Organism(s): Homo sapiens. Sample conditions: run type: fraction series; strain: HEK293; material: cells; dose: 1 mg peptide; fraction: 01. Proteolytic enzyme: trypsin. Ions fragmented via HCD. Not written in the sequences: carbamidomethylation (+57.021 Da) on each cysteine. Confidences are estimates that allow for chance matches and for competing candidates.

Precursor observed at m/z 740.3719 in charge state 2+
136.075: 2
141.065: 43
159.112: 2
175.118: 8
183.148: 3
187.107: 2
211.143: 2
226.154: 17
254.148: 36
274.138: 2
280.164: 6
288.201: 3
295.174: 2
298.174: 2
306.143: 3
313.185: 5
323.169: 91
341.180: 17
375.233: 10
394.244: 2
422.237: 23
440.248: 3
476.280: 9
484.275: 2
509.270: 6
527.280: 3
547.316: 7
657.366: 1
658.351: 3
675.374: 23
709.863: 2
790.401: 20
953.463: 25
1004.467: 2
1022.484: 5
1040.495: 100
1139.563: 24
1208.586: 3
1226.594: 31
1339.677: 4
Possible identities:
- (+43.01)-PLSVSYDQATSLR [99%]
PTMs: carbamylation on the N-terminus | Elemental formula: C63H102N18O23 | Precursor error: -4.9 ppm | Share of listed intensity explained: 96% | Neutral mass: 1478.729 Da | Residues the ladder does not order: none
Peaks accounted for:
  136.075 immonium Y
  141.065 b1
  159.112 int(SV-28)
  175.118 y1
  187.107 int(SV)
  226.154 a2
  254.148 b2
  274.138 int(SVS)
  288.201 y2
  313.185 a3
  323.169 b3-18
  341.180 b3
  375.233 y3
  422.237 b4-18
  440.248 b4
  476.280 y4
  509.270 b5-18
  527.280 b5
  547.316 y5
  657.366 y6-18
  658.351 y6-17
  675.374 y6
  790.401 y7
  953.463 y8
  1004.467 b9
  1022.484 y9-18
  1040.495 y9
  1139.563 y10
  1208.586 y11-18
  1226.594 y11
  1339.677 y12